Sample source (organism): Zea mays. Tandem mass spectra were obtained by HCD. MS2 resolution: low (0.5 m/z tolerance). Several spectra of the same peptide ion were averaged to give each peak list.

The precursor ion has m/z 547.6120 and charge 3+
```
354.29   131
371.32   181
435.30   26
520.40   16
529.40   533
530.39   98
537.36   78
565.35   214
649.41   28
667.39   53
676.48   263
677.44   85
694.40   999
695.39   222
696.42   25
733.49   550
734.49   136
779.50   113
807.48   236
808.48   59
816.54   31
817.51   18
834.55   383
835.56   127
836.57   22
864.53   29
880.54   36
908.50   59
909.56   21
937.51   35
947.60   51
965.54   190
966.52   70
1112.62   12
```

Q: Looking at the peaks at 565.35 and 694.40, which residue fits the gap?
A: The spacing of 129.05 matches glutamate (E), whose residue mass is 129.04.

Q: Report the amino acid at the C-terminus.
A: Arginine, R.

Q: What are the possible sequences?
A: RGGYMEITGFSAPVR (almost certain, 99%)

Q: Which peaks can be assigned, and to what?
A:
| m/z | ion |
|---|---|
| 371.32 | y3+ +PVR |
| 529.40 | y5+ +SA |
| 676.48 | y6+ +F |
| 733.49 | y7+ +G |
| 834.55 | y8+ +T |
| 947.60 | y9+ +I |
| 565.35 | b5+ |
| 694.40 | b6+ +E |
| 807.48 | b7+ +I |
| 908.50 | b8+ +T |
| 965.54 | b9+ +G |
| 1112.62 | b10+ +F |
| 354.29 | y3-NH3+ |
| 816.54 | y8-H2O+ |
| 537.36 | a5+ |
| 779.50 | a7+ |
| 530.39 | y5+ 13C |
| 677.44 | y6+ 13C |
| 695.39 | b6+ 13C |
| 734.49 | y7+ 13C |
| 808.48 | b7+ 13C |
| 817.51 | y8-H2O+ 13C |
| 835.56 | y8+ 13C |
| 909.56 | b8+ 13C |
| 966.52 | b9+ 13C |

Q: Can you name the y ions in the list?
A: y3, y5, y6, y7, y8 and y9.

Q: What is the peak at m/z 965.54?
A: m/z 965.54 is due to b9+, that is, the first 9 residues (RGGYMEITG), charge 1+.